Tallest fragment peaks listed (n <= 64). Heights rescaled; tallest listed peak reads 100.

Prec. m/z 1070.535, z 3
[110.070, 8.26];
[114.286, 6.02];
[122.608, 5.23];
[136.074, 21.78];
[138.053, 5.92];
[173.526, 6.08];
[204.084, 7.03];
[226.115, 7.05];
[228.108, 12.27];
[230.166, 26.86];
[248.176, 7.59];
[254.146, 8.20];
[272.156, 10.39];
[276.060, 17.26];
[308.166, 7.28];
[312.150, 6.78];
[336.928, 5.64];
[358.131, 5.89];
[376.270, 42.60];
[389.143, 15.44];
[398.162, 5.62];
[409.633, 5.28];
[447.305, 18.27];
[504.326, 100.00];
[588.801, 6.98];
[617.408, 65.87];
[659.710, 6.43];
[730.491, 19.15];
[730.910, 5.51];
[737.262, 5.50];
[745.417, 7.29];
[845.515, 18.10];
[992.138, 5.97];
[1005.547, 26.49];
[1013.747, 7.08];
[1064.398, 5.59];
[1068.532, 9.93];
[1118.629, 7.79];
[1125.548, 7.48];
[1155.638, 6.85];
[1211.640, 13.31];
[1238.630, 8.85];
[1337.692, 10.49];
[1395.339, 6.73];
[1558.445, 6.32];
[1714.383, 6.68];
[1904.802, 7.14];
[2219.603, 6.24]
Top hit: IGTYTGPLQHGIVYSGGSSDTIC(cam)DLLGAK(tmt), probable, 90%
Mods: carbamidomethylation on C23 and a TMT 6/10/11-plex tag on K29; Formula: C138[13C]4H226N35[15N]O46S; Intensity explained: 70%; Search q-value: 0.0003; Residues the ladder does not order: I1-T3, Y4-H10, Y14-T21
Identified fragments:
110.07	immonium H
136.07	immonium Y
230.17	cleaved tag
254.15	b3-18
272.16	b3
276.06	internal C(cam)D
308.17	internal HGI
376.27	y1
389.14	internal IC(cam)D
447.31	y2
504.33	y3
617.41	y4
730.49	y5
845.52	y6
1005.55	y7
1068.53	b10
1118.63	y8
1125.55	b11
1238.63	b12
1337.69	b13

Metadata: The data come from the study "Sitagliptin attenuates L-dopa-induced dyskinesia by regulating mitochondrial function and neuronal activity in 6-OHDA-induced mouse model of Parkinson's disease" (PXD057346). Source organism: Mus musculus. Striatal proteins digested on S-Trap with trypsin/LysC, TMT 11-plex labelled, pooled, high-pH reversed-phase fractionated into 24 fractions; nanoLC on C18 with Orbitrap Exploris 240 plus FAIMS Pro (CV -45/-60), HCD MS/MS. Conditions of this sample: run type: fraction series; material: striatum; mixed conditions: vehicle + L-dopa and sitagliptin + L-dopa; fraction: fraction 05. Digest: trypsin. Peptides were fragmented with HCD and the spectra were recorded on Orbitrap Exploris 240.